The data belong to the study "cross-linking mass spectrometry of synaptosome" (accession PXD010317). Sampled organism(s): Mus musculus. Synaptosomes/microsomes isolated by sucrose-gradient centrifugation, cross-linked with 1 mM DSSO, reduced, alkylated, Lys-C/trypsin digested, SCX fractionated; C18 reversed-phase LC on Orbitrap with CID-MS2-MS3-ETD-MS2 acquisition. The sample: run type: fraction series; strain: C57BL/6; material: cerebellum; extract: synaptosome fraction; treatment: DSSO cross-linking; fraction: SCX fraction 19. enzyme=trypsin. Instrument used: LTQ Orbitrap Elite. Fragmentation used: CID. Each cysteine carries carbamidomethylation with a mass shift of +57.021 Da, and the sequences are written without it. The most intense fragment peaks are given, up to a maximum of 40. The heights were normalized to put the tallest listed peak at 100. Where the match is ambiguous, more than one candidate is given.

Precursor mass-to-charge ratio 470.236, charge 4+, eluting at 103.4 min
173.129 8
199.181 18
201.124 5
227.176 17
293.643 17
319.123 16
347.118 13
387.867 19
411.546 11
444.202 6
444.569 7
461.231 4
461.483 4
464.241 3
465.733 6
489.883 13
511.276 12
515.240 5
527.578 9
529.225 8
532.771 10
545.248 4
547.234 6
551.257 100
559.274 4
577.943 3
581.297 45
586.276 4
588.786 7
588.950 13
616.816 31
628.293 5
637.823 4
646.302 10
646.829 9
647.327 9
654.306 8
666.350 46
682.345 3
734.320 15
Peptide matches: {"CWSLVAPHLVEAACHK": 0.99}
PTMs: only the fixed ones
Molecular formula: C83H128N24O22S2
Intensity explained: 60%
Taxon: Mus musculus
Peak assignments:
int. SL-CO 173.129
int. SL 201.124
y5++ 293.643
a2 319.123
b2 347.118
y10+++ 387.867
y11+++ 411.546
y3 444.202
y12+++ 444.569
y8++ 464.241
parent-H2O++++ 465.733
y14+++ 511.276
y4 515.240
b4-H2O 529.225
b9++ 532.771
b4 547.234
b15+++ 577.943
y10++ 581.297
y5 586.276
y11++ 616.816
b5-H2O 628.293
b11-H2O++ 637.823
b5 646.302
b11++ 646.829
b11++ 13C 647.327
y12++ 666.350
b12++ 682.345